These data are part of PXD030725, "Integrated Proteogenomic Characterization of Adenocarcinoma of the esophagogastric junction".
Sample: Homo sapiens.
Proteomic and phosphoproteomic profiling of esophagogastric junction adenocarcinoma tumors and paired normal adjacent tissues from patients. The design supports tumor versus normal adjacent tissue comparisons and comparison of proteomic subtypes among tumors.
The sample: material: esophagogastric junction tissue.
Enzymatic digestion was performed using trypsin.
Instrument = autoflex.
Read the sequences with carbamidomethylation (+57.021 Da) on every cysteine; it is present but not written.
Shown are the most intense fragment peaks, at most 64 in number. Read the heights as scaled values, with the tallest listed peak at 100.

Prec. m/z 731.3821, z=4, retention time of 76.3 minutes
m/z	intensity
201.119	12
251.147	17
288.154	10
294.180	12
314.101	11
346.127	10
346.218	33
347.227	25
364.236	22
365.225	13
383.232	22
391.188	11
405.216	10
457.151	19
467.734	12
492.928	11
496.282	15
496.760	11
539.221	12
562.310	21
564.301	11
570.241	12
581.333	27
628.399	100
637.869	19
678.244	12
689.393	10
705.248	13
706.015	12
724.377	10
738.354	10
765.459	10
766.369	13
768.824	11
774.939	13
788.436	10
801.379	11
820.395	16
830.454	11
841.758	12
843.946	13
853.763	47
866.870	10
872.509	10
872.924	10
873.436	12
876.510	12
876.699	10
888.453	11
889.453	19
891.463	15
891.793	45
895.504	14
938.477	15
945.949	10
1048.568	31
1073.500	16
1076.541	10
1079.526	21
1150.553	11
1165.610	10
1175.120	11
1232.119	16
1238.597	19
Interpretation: HILPDEDLASFHWSLLGPEHPLASLK (strong, 90%)
Modified residues: none
Calculated monoisotopic mass: 2921.5076 Da
Precursor mass error: -2.8 ppm
Explained intensity: 57%
Bonds covered: 12 of 25
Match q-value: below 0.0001
Peptide ends: one end was not made by the enzyme
Fragment assignments:
m/z 347.227: y3
m/z 628.399: y6
m/z 765.459: y7
m/z 383.232: y7 2+
m/z 496.282: y9 2+
m/z 1048.568: y10
m/z 581.333: y11 2+
m/z 637.869: y12 2+
m/z 562.310: y15 3+
m/z 853.763: y23 3+
m/z 891.463: y24 3+
m/z 251.147: b2
m/z 364.236: b3
m/z 820.395: b7
m/z 1238.597: b11
m/z 1079.526: b19 2+
m/z 888.453: b24 3+
m/z 201.119: y4-NH3 2+
m/z 876.510: y8-H2O
m/z 1165.610: y21-NH3 2+
m/z 346.218: b3-H2O
m/z 1073.500: b10-H2O
m/z 457.151: int(PDED)
m/z 570.241: int(PDEDL)
m/z 891.793: y24 3+ iso1